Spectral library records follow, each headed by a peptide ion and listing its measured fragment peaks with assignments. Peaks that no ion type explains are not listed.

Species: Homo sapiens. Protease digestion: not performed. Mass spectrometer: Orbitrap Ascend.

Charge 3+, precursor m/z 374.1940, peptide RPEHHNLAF
110.071 : 125 [immonium H]
120.081 : 347 [immonium F]
166.086 : 144 [y1]
237.124 : 17 [y2]
254.161 : 40 [b2]
377.180 : 44 [b6-H2O++]
383.204 : 48 [b3]
492.269 : 30 [a4]
520.262 : 166 [b4]
657.320 : 230 [b5]
743.368 : 181 [a6]
771.371 : 999 [b6]
856.453 : 77 [a7]
884.447 : 74 [b7]
Certainty: 0.99

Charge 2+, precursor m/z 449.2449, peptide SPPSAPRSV
157.097 : 261 [a2]
167.082 : 11 [b2-H2O]
185.093 : 52 [b2]
264.134 : 15 [b3-H2O]
440.207 : 14 [b5]
441.249 : 17 [y4-NH3]
458.273 : 51 [y4]
529.309 : 39 [y5]
616.343 : 136 [y6]
695.380 : 17 [y7-H2O]
713.394 : 999 [y7]
810.446 : 259 [y8]
Certainty: 0.99